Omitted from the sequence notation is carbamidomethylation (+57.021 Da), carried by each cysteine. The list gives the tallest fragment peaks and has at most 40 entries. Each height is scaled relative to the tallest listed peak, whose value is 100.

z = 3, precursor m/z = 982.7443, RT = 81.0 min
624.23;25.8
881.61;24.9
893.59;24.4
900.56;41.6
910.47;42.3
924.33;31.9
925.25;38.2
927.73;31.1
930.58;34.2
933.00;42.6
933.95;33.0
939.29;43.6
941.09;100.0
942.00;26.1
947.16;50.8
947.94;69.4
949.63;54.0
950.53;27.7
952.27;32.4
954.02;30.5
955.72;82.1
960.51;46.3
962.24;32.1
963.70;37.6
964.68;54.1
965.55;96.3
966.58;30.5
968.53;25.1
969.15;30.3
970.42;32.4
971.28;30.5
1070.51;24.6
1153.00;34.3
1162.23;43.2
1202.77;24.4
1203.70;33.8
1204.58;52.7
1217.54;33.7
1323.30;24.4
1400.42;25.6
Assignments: y8 910.47, y16++ 939.29, y21++ 1162.23, b5 624.23, b13 1400.42, b17++ 962.24, y8-NH3 893.59, y22-H2O++ 1202.77
Best candidate: NSCYVSDDGASMLCFDTLSETAEFAR, probability 60% / another sequence or form, probability 40%
Observed mass: 2945.211 Da

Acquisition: Cleaved with trypsin. Ions fragmented via CID. Fragment tolerance: 0.5 m/z.